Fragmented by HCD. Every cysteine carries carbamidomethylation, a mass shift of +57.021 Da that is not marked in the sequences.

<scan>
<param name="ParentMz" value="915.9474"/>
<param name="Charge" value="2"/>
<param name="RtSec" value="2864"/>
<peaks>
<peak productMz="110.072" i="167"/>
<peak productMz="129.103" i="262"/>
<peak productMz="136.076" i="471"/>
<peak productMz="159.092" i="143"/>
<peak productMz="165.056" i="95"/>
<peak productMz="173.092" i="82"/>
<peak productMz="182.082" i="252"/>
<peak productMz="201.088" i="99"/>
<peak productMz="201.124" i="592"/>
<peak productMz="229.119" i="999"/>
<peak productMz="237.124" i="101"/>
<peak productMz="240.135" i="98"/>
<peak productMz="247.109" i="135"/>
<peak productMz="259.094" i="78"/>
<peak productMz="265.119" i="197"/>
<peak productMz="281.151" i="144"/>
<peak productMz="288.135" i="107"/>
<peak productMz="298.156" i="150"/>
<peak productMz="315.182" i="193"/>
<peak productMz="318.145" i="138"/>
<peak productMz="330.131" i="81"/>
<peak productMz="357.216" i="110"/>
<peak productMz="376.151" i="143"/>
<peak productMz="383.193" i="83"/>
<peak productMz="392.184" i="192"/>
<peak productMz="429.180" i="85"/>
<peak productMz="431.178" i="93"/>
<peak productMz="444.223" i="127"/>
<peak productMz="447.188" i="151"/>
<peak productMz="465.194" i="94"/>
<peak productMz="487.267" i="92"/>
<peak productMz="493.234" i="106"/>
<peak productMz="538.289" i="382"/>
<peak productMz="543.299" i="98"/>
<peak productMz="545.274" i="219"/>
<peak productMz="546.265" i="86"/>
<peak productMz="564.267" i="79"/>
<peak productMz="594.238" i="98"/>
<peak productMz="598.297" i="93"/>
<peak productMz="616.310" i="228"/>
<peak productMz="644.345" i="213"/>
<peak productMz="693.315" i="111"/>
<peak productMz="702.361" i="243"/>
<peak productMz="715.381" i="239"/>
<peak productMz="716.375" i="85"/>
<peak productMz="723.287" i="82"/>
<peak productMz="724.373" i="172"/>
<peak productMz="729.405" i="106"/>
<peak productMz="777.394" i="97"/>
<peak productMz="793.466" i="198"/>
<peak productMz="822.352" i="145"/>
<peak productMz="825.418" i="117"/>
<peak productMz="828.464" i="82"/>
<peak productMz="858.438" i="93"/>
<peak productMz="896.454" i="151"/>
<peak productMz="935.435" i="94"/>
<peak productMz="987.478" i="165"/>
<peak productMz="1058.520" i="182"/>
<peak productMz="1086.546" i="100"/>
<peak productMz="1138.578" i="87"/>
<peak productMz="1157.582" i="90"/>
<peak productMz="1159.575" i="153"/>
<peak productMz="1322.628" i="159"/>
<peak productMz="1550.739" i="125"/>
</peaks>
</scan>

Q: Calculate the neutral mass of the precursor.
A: In daltons, 1829.880, from (m/z − 1.00728) × 2.

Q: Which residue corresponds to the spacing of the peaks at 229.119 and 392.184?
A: The spacing comes out at 163.065. That corresponds to tyrosine (Y), residue mass 163.063.

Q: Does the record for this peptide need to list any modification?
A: No, nothing to report.

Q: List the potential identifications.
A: VEYTAEEIATWKEVY (almost certain, 99%)

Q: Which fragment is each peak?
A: 136.076 immonium Y; 159.092 immonium W; 173.092 internal-TA; 182.082 y1; 201.088 internal-AE; 201.124 a2; 229.119 b2; 237.124 internal-YT-CO; 247.109 internal-YT-H2O; 259.094 internal-EE; 265.119 internal-YT; 281.151 y2; 288.135 internal-TW; 315.182 internal-WK; 330.131 internal-AEE; 357.216 internal-KEV; 392.184 b3; 431.178 internal-TAEE; 444.223 internal-WKE; 487.267 internal-ATWK; 493.234 b4; 538.289 y4; 545.274 internal-TWKE; 546.265 b5-H2O; 564.267 b5; 693.315 b6; 724.373 y5; 822.352 b7; 825.418 y6; 896.454 y7; 935.435 b8; 1138.578 y9; 1550.739 b13

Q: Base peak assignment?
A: The peak at m/z 229.119 belongs to b2, i.e. the first 2 residues (VE), charge 1+.

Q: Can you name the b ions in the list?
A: b2, b3, b4, b5, b6, b7, b8 and b13.